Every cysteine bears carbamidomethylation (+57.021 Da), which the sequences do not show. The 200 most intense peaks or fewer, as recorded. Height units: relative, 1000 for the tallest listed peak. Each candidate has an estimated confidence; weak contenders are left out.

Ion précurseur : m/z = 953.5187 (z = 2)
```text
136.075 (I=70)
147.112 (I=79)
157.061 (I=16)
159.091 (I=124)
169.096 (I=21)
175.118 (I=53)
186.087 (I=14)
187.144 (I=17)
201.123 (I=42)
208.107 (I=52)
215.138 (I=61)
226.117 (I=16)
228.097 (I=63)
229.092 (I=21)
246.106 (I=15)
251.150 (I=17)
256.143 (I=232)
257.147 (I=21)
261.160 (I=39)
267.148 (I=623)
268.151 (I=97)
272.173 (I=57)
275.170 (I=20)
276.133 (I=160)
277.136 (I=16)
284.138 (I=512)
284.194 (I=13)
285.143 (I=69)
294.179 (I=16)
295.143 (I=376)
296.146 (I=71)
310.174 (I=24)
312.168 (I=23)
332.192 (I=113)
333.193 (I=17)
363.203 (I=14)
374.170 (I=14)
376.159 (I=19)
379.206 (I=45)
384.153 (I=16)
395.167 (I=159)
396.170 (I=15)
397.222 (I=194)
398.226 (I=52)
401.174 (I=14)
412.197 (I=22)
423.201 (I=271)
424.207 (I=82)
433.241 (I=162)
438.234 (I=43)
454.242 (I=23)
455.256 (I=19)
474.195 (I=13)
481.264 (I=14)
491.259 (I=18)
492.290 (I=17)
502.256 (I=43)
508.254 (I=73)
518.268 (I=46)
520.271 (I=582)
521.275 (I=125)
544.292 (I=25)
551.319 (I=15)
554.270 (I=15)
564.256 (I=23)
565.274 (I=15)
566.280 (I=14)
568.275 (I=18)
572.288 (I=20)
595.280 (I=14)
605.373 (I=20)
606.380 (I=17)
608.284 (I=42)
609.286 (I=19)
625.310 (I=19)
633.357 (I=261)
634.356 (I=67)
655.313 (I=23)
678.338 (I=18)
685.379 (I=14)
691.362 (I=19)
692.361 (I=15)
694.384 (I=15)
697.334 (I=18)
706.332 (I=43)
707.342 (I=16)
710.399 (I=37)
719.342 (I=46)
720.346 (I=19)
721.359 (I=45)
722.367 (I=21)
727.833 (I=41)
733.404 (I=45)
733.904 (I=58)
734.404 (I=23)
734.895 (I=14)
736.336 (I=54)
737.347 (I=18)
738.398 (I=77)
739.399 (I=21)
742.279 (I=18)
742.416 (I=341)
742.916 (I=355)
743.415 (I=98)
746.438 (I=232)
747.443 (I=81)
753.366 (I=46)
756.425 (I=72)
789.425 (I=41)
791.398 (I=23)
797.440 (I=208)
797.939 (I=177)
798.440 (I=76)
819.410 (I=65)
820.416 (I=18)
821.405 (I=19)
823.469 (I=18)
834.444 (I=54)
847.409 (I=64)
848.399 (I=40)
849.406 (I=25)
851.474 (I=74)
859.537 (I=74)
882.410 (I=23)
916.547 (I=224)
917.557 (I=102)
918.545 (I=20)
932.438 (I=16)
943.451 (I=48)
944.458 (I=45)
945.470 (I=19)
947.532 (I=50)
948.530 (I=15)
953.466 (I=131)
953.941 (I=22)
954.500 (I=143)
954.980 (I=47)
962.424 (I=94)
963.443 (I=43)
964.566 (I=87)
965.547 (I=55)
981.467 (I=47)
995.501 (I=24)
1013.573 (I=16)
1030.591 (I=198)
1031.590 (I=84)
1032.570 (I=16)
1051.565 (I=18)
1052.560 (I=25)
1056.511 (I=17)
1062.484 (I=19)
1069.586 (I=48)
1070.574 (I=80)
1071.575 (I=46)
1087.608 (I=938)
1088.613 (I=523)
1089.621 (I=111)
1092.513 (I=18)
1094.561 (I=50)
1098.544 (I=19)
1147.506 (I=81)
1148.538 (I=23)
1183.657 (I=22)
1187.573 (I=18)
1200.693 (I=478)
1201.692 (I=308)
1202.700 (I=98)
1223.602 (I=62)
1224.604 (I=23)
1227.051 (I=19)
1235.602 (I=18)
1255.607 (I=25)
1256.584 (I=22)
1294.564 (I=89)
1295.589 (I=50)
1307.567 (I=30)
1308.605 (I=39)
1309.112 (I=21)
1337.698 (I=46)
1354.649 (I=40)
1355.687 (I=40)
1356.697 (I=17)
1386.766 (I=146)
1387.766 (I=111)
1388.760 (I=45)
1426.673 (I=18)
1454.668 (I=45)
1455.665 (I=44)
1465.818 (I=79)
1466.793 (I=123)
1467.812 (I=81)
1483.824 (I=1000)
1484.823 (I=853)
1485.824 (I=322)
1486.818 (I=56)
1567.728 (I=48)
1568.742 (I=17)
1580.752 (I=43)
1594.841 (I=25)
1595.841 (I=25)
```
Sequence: FFQPWLGNGLLISTGQK [0.99]
Mods: none; Precursor error: +4.2 ppm; Backbone bonds with an ion: 13 of 16; Order taken from the database: P4-W5, G9-L10
Peak annotations: 1483.82 = y14, 1087.61 = y11, 1484.82 = y14 M+1, 267.15 = a2, 520.27 = y5, 1088.61 = y11 M+1, 284.14 = int(PW), 1200.69 = y12, 295.14 = b2, 742.92 = y14++ M+1, 742.42 = y14++, 1485.82 = y14 M+2, 1201.69 = y12 M+1, 423.20 = b3, 633.36 = y6, 256.14 = int(PW-CO), 746.44 = y7, 916.55 = y9, 797.44 = y15-H2O++, 1030.59 = y10, 397.22 = int(PWL), 797.94 = y15-H2O++ M+1, 433.24 = y4, 276.13 = int(FQ), 1386.77 = b12, 521.28 = y5 M+1, 159.09 = Imm-W, 1466.79 = y14-NH3, 332.19 = y3, 1387.77 = b12 M+1, 1089.62 = y11 M+2, 917.56 = y9 M+1, 743.42 = y14++ M+2, 1202.70 = y12 M+2, 268.15 = a2 M+1, 1031.59 = y10 M+1, 424.21 = b3 M+1, 747.44 = y7 M+1, 1070.57 = y11-NH3, 147.11 = y1, 1465.82 = y14-H2O, 798.44 = y15-H2O++ M+2, 296.15 = b2 M+1, 285.14 = int(PW) M+1, 634.36 = y6 M+1, 819.41 = b6, 733.90 = y14-NH3++, 1486.82 = y14 M+3, 398.23 = int(PWL) M+1, 1069.59 = y11-H2O, 1071.58 = y11-NH3 M+1, 733.40 = y14-H2O++, 1388.76 = b12 M+2, 706.33 = b5, 502.26 = y5-H2O, 201.12 = int(IS), 1594.84 = y15-NH3, 1595.84 = y15-NH3 M+1, 454.24 = int(PWLG), 734.40 = y14-NH3++ M+1, 412.20 = int(QPW), 1183.66 = y12-NH3, 229.09 = int(GNG), 257.15 = int(PW-CO) M+1, 275.17 = y2, 625.31 = int(PWLGNG), 678.34 = a5, 820.42 = b6 M+1, 333.19 = y3 M+1, 226.12 = int(QP), 1013.57 = y10-NH3, 277.14 = int(FQ) M+1, 685.38 = y13-NH3++, 186.09 = int(GQ)
Likely co-fragmented peptide: SSAFGDLFRPDNFIFGQNGASNNWAK, charge 3, m/z 954.12; its peaks: 246.11 = b3, 518.27 = y4, 719.34 = y6, 847.41 = y8, 1454.67 = b13

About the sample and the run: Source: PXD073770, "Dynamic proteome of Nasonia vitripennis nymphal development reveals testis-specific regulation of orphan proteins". Organism of origin: Nasonia vitripennis. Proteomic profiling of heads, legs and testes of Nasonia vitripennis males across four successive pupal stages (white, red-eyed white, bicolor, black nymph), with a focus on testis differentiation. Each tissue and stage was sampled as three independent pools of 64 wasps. The proteins had been digested by trypsin. Data acquired on Q Exactive HF.